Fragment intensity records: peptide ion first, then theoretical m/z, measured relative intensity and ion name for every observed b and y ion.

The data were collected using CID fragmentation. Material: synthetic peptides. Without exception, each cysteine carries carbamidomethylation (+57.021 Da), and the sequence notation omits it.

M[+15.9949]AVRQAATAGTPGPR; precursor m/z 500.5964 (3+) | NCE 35
165.1002 Th, 1 [y3^2+]
175.1190 Th, 2 [y1]
213.6266 Th, 6 [y4^2+]
219.0798 Th, 2 [b2]
264.1505 Th, 2 [y5^2+]
272.1717 Th, 2 [y2]
301.6576 Th, 3 [b5^2+]
318.1482 Th, 2 [b3]
328.1797 Th, 2 [y7^2+]
329.1932 Th, 4 [y3]
337.1761 Th, 15 [b6^2+]
372.6947 Th, 33 [b7^2+]
378.7036 Th, 9 [y8^2+]
414.2221 Th, 27 [y9^2+]
423.2185 Th, 33 [b8^2+]
426.2459 Th, 44 [y4]
449.7407 Th, 100 [y10^2+]
458.7371 Th, 27 [b9^2+]
474.2493 Th, 10 [b4]
487.2478 Th, 20 [b10^2+]
513.7700 Th, 1 [y11^2+]
527.2936 Th, 9 [y5]
537.7717 Th, 43 [b11^2+]
584.3151 Th, 55 [y6]
586.2980 Th, 7 [b12^2+]
591.8206 Th, 3 [y12^2+]
602.3079 Th, 3 [b5]
614.8088 Th, 1 [b13^2+]
641.3547 Th, 9 [y13^2+]
655.3522 Th, 13 [y7]
663.3351 Th, 5 [b14^2+]
673.3450 Th, 6 [b6]
676.8733 Th, 6 [y14^2+]
744.3821 Th, 13 [b7]
756.3999 Th, 9 [y8]
827.4370 Th, 3 [y9]
845.4298 Th, 3 [b8]
916.4669 Th, 2 [b9]
973.4884 Th, 1 [b10]
1074.5360 Th, 1 [b11]

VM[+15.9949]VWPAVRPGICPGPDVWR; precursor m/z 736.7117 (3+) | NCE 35
247.1111 Th, 5 [b2]
288.1505 Th, 1 [y4^2+]
346.1795 Th, 8 [b3]
361.1983 Th, 1 [y2]
365.1876 Th, 1 [y6^2+]
413.7140 Th, 1 [y7^2+]
460.2667 Th, 2 [y3]
478.2628 Th, 1 [b8^2+]
493.7293 Th, 1 [y8^2+]
526.7891 Th, 1 [b9^2+]
532.2588 Th, 13 [b4]
550.2713 Th, 1 [y9^2+]
555.2999 Th, 1 [b10^2+]
575.2936 Th, 1 [y4]
627.3084 Th, 2 [y11^2+]
629.3116 Th, 2 [b5]
672.3464 Th, 2 [y5]
691.8572 Th, 4 [b12^2+]
700.3487 Th, 5 [b6]
705.3589 Th, 8 [y12^2+]
729.3679 Th, 4 [y6]
754.8932 Th, 2 [y13^2+]
790.4117 Th, 2 [y14^2+]
799.4171 Th, 3 [b7]
826.4206 Th, 3 [y7]
838.9381 Th, 100 [y15^2+]
874.9342 Th, 1 [b16^2+]
924.4684 Th, 1 [b17^2+]
931.9778 Th, 36 [y16^2+]
955.5182 Th, 2 [b8]
986.4512 Th, 2 [y8]
1017.5081 Th, 1 [b18^2+]
1052.5709 Th, 1 [b9]
1055.0297 Th, 1 [y18^2+]
1099.5353 Th, 1 [y9]
1109.5924 Th, 1 [b10]
1156.5568 Th, 1 [y10]
1222.6765 Th, 1 [b11]
1253.6095 Th, 1 [y11]
1382.7072 Th, 1 [b12]
1579.8162 Th, 1 [y14]

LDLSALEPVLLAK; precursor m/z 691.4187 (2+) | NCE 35
218.1499 Th, 5 [y2]
229.1183 Th, 3 [b2]
320.7232 Th, 1 [y6^2+]
331.2340 Th, 7 [y3]
342.2024 Th, 6 [b3]
385.2445 Th, 2 [y7^2+]
429.2344 Th, 8 [b4]
441.7866 Th, 1 [y8^2+]
444.3181 Th, 6 [y4]
477.3051 Th, 1 [y9^2+]
500.2715 Th, 34 [b5]
520.8212 Th, 1 [y10^2+]
543.3865 Th, 1 [y5]
577.3632 Th, 30 [y11^2+]
613.3555 Th, 36 [b6]
634.8766 Th, 2 [y12^2+]
640.4392 Th, 73 [y6]
742.3981 Th, 29 [b7]
769.4818 Th, 87 [y7]
839.4509 Th, 1 [b8]
882.5659 Th, 100 [y8]
938.5193 Th, 4 [b9]
953.6030 Th, 40 [y9]
1040.6350 Th, 38 [y10]
1051.6034 Th, 8 [b10]
1153.7191 Th, 5 [y11]
1164.6875 Th, 12 [b11]
1235.7246 Th, 7 [b12]
1268.7460 Th, 1 [y12]

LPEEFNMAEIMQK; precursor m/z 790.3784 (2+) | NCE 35
275.1714 Th, 3 [y2]
340.1867 Th, 4 [b3]
360.1915 Th, 1 [y6^2+]
406.2119 Th, 16 [y3]
469.2293 Th, 7 [b4]
519.2960 Th, 18 [y4]
556.2674 Th, 1 [y9^2+]
616.2977 Th, 5 [b5]
648.3385 Th, 14 [y5]
685.3099 Th, 3 [y11^2+]
719.3756 Th, 26 [y6]
730.3406 Th, 5 [b6]
733.8364 Th, 100 [y12^2+]
850.4161 Th, 16 [y7]
861.3811 Th, 7 [b7]
932.4182 Th, 3 [b8]
964.4590 Th, 31 [y8]
1061.4608 Th, 17 [b9]
1111.5275 Th, 31 [y9]
1174.5449 Th, 13 [b10]
1240.5701 Th, 20 [y10]
1305.5853 Th, 5 [b11]
1369.6127 Th, 17 [y11]
1433.6439 Th, 6 [b12]
1466.6654 Th, 2 [y12]

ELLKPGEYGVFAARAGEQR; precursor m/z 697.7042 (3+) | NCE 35
216.6137 Th, 1 [y3^2+]
243.1339 Th, 2 [b2]
245.1244 Th, 1 [y4^2+]
291.1865 Th, 1 [b5^2+]
303.1775 Th, 4 [y2]
356.2180 Th, 1 [b3]
384.2185 Th, 1 [b7^2+]
394.2121 Th, 1 [y7^2+]
429.7307 Th, 1 [y8^2+]
432.2201 Th, 1 [y3]
484.3130 Th, 1 [b4]
489.2416 Th, 1 [y4]
494.2609 Th, 1 [b9^2+]
503.2649 Th, 1 [y9^2+]
543.7951 Th, 1 [b10^2+]
552.7991 Th, 1 [y10^2+]
560.2787 Th, 1 [y5]
581.3098 Th, 1 [y11^2+]
581.3657 Th, 1 [b5]
617.3293 Th, 3 [b11^2+]
638.3872 Th, 1 [b6]
688.3665 Th, 1 [b13^2+]
727.3628 Th, 1 [y13^2+]
755.8735 Th, 3 [y14^2+]
766.4170 Th, 1 [b14^2+]
767.4298 Th, 1 [b7]
801.9355 Th, 1 [b15^2+]
804.3999 Th, 100 [y15^2+]
830.4463 Th, 1 [b16^2+]
858.4540 Th, 1 [y8]
868.4474 Th, 7 [y16^2+]
894.9676 Th, 7 [b17^2+]
924.9894 Th, 4 [y17^2+]
930.4931 Th, 1 [b8]
958.9969 Th, 1 [b18^2+]
981.5314 Th, 1 [y18^2+]
987.5146 Th, 1 [b9]
1005.5225 Th, 1 [y9]
1086.5830 Th, 1 [b10]
1161.6123 Th, 1 [y11]
1233.6514 Th, 1 [b11]
1304.6885 Th, 1 [b12]
1375.7256 Th, 1 [b13]
1453.7183 Th, 1 [y13]

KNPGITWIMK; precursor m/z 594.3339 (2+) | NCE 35
243.1452 Th, 8 [b2]
278.1533 Th, 5 [y2]
306.1792 Th, 1 [b6^2+]
339.6858 Th, 1 [y5^2+]
340.1979 Th, 1 [b3]
391.2374 Th, 2 [y3]
396.2278 Th, 1 [y6^2+]
397.2194 Th, 1 [b4]
399.2189 Th, 1 [b7^2+]
424.7386 Th, 1 [y7^2+]
455.7609 Th, 1 [b8^2+]
473.2650 Th, 12 [y8^2+]
510.3035 Th, 2 [b5]
521.2811 Th, 8 [b9^2+]
530.2864 Th, 19 [y9^2+]
577.3167 Th, 8 [y4]
611.3511 Th, 1 [b6]
678.3643 Th, 11 [y5]
791.4484 Th, 3 [y6]
797.4304 Th, 2 [b7]
848.4698 Th, 7 [y7]
910.5145 Th, 7 [b8]
945.5226 Th, 100 [y8]
1041.5551 Th, 6 [b9]
1059.5656 Th, 40 [y9]

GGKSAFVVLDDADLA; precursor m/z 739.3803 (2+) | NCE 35
243.1452 Th, 1 [b3]
318.1660 Th, 3 [y3]
324.1792 Th, 1 [b7^2+]
330.1772 Th, 3 [b4]
389.2031 Th, 2 [y4]
401.2143 Th, 10 [b5]
430.2554 Th, 1 [b9^2+]
504.2300 Th, 11 [y5]
545.2824 Th, 4 [b11^2+]
548.2827 Th, 32 [b6]
580.8010 Th, 7 [b12^2+]
619.2570 Th, 21 [y6]
638.3144 Th, 40 [b13^2+]
647.3511 Th, 100 [b7]
682.3588 Th, 8 [y13^2+]
694.8564 Th, 70 [b14^2+]
732.3410 Th, 3 [y7]
746.4196 Th, 46 [b8]
831.4094 Th, 64 [y8]
859.5036 Th, 61 [b9]
930.4778 Th, 23 [y9]
974.5306 Th, 24 [b10]
1077.5463 Th, 10 [y10]
1089.5575 Th, 8 [b11]
1148.5834 Th, 3 [y11]
1160.5946 Th, 14 [b12]
1235.6154 Th, 2 [y12]
1275.6216 Th, 29 [b13]
1363.7103 Th, 1 [y13]
1388.7056 Th, 1 [b14]